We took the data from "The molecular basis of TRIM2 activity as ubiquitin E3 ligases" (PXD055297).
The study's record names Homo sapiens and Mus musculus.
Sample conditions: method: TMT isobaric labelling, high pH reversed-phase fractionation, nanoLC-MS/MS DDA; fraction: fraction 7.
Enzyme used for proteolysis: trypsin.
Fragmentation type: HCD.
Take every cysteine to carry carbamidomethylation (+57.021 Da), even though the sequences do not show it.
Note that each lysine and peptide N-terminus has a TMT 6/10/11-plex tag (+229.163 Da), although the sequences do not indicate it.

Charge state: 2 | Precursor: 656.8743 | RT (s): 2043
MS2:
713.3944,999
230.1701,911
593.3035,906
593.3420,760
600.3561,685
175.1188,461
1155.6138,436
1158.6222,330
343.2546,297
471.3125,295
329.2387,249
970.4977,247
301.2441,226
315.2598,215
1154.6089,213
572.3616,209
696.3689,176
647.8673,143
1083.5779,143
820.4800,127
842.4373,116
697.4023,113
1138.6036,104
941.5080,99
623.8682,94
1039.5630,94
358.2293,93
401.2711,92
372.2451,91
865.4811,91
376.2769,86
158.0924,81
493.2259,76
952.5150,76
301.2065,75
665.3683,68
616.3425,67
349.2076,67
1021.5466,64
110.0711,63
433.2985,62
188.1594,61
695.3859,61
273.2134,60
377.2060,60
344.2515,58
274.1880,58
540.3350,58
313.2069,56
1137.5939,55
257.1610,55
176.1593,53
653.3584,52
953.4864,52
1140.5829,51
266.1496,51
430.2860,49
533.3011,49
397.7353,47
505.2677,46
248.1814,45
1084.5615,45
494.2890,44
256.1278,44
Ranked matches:
1. LQEPPASSVR (0.99)
Modified residues: only the fixed ones
Mass error: -0.7 ppm
Matched intensity: 49%
Bonds covered: 6 of 9
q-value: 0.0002
Protein: Cleavage and polyadenylation specificity factor subunit 1 (Cpsf1, Q9EPU4)
Organism: Mus musculus
Observed mass: 1311.734 Da
Residues the ladder does not order: P5-S8
Peak labels:
y_1-NH3: 158.0924
y_1: 175.1188
whole tag: 230.1701
int. PAS: 256.1278
y_2-NH3: 257.1610
int. PPA: 266.1496
y_2: 274.1880
a_1: 315.2598
b_1: 343.2546
b_2: 471.3125
a_3: 572.3616
b_3: 600.3561
y_6: 616.3425
precursor-H2O(2+): 647.8673
y_7-H2O: 695.3859
y_7-NH3: 696.3689
b_4: 697.4023
y_7: 713.3944
y_8: 842.4373
y_9: 970.4977
b_8-H2O: 1021.5466
b_8: 1039.5630